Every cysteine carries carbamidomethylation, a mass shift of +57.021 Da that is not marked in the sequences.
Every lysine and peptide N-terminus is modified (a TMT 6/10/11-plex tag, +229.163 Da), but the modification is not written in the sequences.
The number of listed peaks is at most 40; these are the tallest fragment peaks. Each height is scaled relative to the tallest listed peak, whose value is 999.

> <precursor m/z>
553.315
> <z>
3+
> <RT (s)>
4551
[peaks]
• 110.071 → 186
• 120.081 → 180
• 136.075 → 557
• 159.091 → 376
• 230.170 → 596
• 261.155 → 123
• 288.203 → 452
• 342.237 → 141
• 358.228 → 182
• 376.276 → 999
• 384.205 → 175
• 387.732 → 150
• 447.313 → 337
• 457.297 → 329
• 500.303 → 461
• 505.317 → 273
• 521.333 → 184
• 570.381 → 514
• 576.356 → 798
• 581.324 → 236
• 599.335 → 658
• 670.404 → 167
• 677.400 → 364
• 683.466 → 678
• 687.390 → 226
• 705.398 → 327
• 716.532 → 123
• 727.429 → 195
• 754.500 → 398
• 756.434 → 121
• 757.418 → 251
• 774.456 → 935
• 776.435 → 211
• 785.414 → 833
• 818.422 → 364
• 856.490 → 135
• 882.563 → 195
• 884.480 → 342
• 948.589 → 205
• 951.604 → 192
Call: AGPGSWVPTEAK
Est. probability: 99%
Other possibilities: n/a
Molecular formula: C70[13C]8H122N16[15N]2O21; Theoretical neutral mass: 1656.9241 Da; Matched intensity: 51%; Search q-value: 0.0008; Measured neutral mass: 1656.923 Da
Fragment ions: 159.091: W immonium; 230.170: cleaved tag; 358.228: b2; 376.276: y1; 387.732: y5^2; 447.313: y2; 576.356: y3; 581.324: b5-18; 599.335: b5; 677.400: y4; 757.418: a6; 774.456: y5; 785.414: b6; 856.490: y6-17; 884.480: b7

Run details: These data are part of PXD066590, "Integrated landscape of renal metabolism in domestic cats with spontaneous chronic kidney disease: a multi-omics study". The sample under study is from Felis catus. Sample details: material: kidney medulla. The digest was prepared with trypsin. MS instrument: Orbitrap Fusion Lumos.